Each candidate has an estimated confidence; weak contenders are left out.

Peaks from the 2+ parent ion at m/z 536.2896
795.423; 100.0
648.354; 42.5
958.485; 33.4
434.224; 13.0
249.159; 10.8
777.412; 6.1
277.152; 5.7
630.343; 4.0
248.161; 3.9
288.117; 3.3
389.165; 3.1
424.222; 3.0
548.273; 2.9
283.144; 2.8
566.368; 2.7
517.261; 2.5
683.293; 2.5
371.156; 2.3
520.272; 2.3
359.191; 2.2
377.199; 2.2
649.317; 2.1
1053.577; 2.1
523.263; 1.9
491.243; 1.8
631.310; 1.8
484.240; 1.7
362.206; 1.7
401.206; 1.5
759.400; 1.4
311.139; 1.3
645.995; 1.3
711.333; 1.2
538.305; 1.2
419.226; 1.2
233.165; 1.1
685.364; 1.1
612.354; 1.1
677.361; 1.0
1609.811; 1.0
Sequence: IYFITGETK (confidence 99%)
PTMs: none
Calculated monoisotopic mass: 1070.5648 Da
Matched intensity: 87%
Bonds covered: 6 of 8
From protein: Heat shock protein HSP 90-alpha (Hsp90aa1, P07901)
Species: Mus musculus
Precursor neutral mass: 1070.565 Da
Fragment assignments: y2 (248.161) | a2 (249.159) | b2 (277.152) | internal YF-CO (283.144) | internal TGE (288.117) | internal YF (311.139) | y3-H2O (359.191) | internal FIT (362.206) | y3 (377.199) | internal TGET (389.165) | internal FITG (419.226) | b3 (424.222) | y4 (434.224) | y5-H2O (517.261) | y6-H2O (630.343) | y6 (648.354) | b6-H2O (677.361) | y7-H2O (777.412) | y7 (795.423) | y8 (958.485)

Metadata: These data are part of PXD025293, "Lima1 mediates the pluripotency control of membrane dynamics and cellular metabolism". The sample under study is from Mus musculus. Sample details: treatment: proximity-dependent biotinylation of Lima1 interactors; extract: anti-biotin antibody enrichment of biotinylated peptides. Proteins were digested with trypsin. The data come from timsTOF Pro. The peak lists were processed by MaxQuant, which moves fragments of known charge to their 1+ m/z.